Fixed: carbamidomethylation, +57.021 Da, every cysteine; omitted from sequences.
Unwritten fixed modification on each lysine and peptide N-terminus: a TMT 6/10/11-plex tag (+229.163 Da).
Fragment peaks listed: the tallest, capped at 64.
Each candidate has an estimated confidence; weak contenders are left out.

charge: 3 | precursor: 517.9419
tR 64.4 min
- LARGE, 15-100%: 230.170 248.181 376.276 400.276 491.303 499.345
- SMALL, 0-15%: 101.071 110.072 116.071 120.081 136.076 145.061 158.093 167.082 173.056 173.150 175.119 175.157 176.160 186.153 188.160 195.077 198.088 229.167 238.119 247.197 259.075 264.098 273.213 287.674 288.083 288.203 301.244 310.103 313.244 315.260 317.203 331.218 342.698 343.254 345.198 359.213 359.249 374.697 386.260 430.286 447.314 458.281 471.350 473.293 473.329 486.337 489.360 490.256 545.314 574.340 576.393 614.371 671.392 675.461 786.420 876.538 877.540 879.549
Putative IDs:
1. LGVDGDQM(ox)DK - almost certain, 99%
Precursor error: +1.5 ppm
Bonds covered: 8 of 9
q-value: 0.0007
Observed mass: 1550.804 Da
Peak identities:
101.071,Q immonium
230.170,whole tag
288.083,int(DGD)
315.260,a1+
343.254,b1+
359.249,y1-NH3+
374.697,y4-H2O++
376.276,y1+
400.276,b2+
471.350,a3+
473.293,y2-H2O+
491.303,y2+
499.345,b3+
574.340,y3-CH4SO+
614.371,b4+
671.392,b5+
786.420,b6+

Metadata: The sample derives from Emiliania huxleyi. The proteins had been digested by trypsin. The instrument in this experiment was Q Exactive HF; ions were fragmented by HCD.